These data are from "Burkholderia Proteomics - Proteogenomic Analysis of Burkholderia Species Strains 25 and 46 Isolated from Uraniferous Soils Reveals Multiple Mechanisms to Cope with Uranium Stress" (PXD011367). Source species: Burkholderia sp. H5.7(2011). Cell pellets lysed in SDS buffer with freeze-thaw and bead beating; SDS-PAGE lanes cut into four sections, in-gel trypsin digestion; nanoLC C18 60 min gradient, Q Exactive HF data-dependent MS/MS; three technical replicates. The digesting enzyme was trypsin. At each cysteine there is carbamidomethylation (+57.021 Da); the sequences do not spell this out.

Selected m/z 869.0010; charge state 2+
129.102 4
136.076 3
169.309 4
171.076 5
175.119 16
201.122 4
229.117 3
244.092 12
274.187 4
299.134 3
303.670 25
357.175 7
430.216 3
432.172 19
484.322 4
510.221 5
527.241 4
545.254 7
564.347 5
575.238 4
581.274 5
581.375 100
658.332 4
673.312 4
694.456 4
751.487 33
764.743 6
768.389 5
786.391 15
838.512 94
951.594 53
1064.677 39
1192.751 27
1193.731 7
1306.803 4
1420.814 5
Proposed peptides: {"STQDLQLISGLPPLVR": "99%"}
Elemental formula: C77H133N21O24
Calculated mass: 1735.9832 Da
Precursor error: +2.4 ppm
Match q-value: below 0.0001
Measured neutral mass: 1735.987 Da
Order taken from the database: S1-D4, S9-G10, P13-L14
Explained peaks: 581.375 -> y5+; 838.512 -> y8+; 951.594 -> y9+; 1064.677 -> y10+; 432.172 -> b4+; 175.119 -> y1+; 786.391 -> b7+; 244.092 -> internal QD; 357.175 -> internal QDL; 545.254 -> b5+; 564.347 -> y5-NH3+; 768.389 -> b7-H2O+; 171.076 -> b2-H2O+; 673.312 -> b6+; 274.187 -> y2+; 694.456 -> y6+; 527.241 -> b5-H2O+; 484.322 -> y4+; 201.122 -> internal IS; 229.117 -> internal DL; 299.134 -> b3-H2O+